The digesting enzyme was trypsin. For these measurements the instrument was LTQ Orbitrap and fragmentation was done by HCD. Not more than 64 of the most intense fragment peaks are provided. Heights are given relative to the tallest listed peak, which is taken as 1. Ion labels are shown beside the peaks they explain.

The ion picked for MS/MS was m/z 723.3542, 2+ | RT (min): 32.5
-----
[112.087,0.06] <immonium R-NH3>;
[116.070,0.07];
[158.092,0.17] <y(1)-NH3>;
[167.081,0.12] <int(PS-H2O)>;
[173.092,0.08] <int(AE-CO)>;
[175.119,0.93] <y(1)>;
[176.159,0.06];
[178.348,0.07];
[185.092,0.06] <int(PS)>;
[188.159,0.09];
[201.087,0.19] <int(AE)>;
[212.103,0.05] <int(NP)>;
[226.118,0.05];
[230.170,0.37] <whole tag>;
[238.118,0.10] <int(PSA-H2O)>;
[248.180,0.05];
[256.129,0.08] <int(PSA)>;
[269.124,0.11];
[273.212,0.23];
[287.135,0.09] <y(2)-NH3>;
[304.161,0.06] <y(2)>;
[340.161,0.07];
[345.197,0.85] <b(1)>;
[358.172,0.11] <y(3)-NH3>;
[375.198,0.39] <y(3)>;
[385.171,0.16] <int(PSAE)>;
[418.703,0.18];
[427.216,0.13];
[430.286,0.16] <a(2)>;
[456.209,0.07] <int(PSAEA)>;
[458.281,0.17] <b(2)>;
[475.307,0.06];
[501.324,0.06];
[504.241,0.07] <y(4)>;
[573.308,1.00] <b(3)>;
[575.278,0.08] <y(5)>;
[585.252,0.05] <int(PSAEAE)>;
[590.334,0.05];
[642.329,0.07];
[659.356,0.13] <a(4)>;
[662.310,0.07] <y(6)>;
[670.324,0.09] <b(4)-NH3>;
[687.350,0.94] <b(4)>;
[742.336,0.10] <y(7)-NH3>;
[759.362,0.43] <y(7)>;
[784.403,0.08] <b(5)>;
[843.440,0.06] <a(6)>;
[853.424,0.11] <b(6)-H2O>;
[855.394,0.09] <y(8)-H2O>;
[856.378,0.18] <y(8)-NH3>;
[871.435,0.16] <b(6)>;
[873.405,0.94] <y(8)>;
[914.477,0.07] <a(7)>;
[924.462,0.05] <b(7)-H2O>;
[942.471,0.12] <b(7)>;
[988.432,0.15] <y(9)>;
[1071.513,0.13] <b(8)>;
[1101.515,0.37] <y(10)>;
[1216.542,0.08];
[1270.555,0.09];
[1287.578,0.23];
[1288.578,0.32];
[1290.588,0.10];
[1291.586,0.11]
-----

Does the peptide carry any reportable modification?
Affirmative: a TMT 6/10/11-plex tag on the N-terminus.

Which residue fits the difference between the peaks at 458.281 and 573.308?
The residue matching the gap of 115.027 is aspartate (D), residue mass 115.027.

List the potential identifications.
{"(+229.16)-DIDNPSAEAER": "99%"}

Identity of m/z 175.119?
The signal at m/z 175.119 is annotated y(1): the last residue (R), charge 1+.

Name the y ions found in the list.
y1, y2, y3, y4, y5, y6, y7, y8, y9 and y10.

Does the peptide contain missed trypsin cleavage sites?
No, none.

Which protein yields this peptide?
Perilipin-1 (Plin1, Q8CGN5, Mus musculus), residues 420 to 430.